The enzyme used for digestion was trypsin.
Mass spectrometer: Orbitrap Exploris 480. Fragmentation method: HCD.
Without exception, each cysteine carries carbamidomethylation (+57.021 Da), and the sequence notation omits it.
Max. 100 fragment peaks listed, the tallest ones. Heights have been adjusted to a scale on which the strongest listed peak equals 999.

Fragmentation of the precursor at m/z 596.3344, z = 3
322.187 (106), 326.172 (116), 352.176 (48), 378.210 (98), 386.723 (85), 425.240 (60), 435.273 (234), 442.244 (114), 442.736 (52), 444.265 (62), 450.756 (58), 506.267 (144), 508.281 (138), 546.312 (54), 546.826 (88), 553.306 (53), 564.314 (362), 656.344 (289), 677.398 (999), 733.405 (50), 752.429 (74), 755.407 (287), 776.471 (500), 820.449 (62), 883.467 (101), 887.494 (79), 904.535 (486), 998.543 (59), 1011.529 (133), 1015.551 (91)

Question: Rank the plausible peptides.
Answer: MAKPLDVQQVLELFR
Estimated confidence: 0.99

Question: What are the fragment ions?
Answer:
  677.398 y5
  776.471 y6
  904.535 y7
  564.314 y4
  656.344 b6
  755.407 b7
  435.273 y3
  506.267 b9^2
  508.281 y8-NH3^2
  1011.529 b9
  326.172 internal PLD
  442.244 b8^2
  322.187 y2
  883.467 b8
  378.210 b7^2
  1015.551 y8-NH3
  887.494 y7-NH3
  425.240 internal PLDV
  546.312 y4-H2O
  733.405 b13^2

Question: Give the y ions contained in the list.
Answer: y2, y3, y4, y5, y6 and y7.

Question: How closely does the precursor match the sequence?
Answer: We calculate m/z 596.3343, so the error is +0.1 ppm.